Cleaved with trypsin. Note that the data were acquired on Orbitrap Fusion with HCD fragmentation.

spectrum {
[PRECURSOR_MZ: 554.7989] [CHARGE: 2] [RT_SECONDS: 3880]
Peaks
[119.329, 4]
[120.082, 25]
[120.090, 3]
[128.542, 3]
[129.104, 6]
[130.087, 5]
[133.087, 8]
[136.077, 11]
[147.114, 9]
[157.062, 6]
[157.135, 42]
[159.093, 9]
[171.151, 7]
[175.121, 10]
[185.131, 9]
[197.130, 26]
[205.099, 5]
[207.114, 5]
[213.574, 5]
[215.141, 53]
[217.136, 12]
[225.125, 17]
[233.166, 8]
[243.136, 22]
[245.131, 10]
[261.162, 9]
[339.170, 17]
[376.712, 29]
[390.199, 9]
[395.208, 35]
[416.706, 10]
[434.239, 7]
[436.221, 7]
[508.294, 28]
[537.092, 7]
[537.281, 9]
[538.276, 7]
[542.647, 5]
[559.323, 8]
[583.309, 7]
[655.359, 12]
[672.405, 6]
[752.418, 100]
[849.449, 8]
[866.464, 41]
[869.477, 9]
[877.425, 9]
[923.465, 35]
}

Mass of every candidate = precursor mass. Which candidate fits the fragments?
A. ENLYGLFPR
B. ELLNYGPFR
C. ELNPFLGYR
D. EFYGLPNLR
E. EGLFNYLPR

C, ELNPFLGYR.

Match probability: 0.99
Annotation: 175.12: y1, 395.21: y3, 508.29: y4, 655.36: y5, 752.42: y6, 376.71: y6++, 866.46: y7, 243.14: b2, 225.13: b2-H2O, 339.17: b3-H2O, 436.22: b4-H2O, 215.14: a2, 217.14: int PF-CO, 233.17: int FL-CO, 245.13: int PF, 261.16: int FL, 120.08: immonium F, 136.08: immonium Y